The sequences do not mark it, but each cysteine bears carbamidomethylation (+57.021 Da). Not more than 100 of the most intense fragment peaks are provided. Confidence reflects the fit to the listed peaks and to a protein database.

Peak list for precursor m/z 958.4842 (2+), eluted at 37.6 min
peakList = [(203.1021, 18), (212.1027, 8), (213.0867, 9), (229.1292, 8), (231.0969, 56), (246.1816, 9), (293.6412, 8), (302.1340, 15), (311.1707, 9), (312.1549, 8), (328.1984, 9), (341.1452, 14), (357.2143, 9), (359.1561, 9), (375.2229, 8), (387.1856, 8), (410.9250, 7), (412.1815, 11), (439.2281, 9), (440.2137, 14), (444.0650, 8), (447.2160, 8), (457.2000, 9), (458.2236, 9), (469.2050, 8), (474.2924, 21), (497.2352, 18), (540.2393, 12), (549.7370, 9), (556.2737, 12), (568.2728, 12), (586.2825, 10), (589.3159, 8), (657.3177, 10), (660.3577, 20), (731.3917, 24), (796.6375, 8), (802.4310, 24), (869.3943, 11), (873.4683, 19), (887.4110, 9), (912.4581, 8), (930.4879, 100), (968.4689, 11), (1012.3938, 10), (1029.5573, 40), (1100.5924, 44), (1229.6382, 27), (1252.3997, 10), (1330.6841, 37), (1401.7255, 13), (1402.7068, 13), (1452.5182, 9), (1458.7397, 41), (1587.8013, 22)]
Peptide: TEVGAGATEAVGAAAADVEVK
Confidence: 99%
Formula: C80H134N22O32
Precursor error: +0.2 ppm
Matched intensity: 74%
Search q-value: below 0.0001
Source protein: Uncharacterized protein (CTHT_0054260, G0SBP0)
Organism: Chaetomium thermophilum
Residues whose order the peaks leave open: T1-E2, V3-G4, V20-K21
Fragment ions: 246.1816: y2, 375.2229: y3, 474.2924: y4, 589.3159: y5, 660.3577: y6, 731.3917: y7, 802.4310: y8, 873.4683: y9, 930.4879: y10, 1029.5573: y11, 1100.5924: y12, 1229.6382: y13, 1330.6841: y14, 1401.7255: y15, 1458.7397: y16, 231.0969: b2, 387.1856: b4, 458.2236: b5, 586.2825: b7, 887.4110: b10, 357.2143: y3-H2O, 213.0867: b2-H2O, 312.1549: b3-H2O, 440.2137: b5-H2O, 497.2352: b6-H2O, 568.2728: b7-H2O, 869.3943: b10-H2O, 968.4689: b11-H2O, 203.1021: a2, 302.1340: internal ATE, 359.1561: internal GATE

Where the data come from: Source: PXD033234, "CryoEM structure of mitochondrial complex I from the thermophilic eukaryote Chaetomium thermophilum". Species sampled: Thermochaetoides thermophila. The sample: material: purified mitochondrial complex I. Proteolysis: trypsin. The spectra come from Orbitrap Fusion Lumos, and fragmentation was by HCD.